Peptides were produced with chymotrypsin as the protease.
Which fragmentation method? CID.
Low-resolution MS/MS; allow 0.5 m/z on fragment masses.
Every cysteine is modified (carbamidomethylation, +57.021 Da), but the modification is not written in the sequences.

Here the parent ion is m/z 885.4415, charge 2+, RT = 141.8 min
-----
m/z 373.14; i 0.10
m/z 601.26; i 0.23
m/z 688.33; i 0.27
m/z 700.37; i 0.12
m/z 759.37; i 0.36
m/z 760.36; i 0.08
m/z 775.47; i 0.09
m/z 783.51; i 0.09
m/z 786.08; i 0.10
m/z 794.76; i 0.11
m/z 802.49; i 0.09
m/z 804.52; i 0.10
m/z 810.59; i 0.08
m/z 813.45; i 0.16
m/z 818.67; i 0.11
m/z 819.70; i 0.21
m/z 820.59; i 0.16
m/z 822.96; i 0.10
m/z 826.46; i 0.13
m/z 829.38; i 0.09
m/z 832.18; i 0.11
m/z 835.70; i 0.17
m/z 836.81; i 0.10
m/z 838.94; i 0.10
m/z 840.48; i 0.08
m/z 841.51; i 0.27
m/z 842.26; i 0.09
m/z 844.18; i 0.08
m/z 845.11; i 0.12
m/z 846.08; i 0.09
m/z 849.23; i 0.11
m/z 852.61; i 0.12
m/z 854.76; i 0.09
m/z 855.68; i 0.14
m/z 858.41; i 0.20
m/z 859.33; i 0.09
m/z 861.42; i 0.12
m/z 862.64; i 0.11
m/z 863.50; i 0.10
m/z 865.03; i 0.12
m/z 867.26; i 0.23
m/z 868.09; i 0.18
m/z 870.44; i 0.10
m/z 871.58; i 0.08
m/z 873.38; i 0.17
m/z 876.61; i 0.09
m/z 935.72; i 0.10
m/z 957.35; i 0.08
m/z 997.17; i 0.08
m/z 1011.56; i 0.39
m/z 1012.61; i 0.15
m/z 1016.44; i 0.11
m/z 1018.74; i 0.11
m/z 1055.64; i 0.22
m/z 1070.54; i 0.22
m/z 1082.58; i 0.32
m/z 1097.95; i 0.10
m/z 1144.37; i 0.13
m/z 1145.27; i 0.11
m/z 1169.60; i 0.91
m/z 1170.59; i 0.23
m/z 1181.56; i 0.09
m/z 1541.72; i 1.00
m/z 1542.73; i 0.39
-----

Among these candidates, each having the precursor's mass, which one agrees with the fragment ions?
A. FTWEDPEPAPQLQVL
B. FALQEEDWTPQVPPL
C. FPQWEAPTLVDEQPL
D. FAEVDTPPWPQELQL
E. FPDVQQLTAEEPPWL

Final answer: C, FPQWEAPTLVDEQPL.

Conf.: 98%
Peak annotations: 601.26: y5, 700.37: y6, 813.45: y7, 1011.56: y9, 1082.58: y10, 373.14: b3, 688.33: b5, 759.37: b6, 957.35: b8, 1070.54: b9, 1169.60: b10, 1541.72: b13, 876.61: precursor-H2O++, 760.36: b6 iso1, 1012.61: y9 iso1, 1170.59: b10 iso1, 1542.73: b13 iso1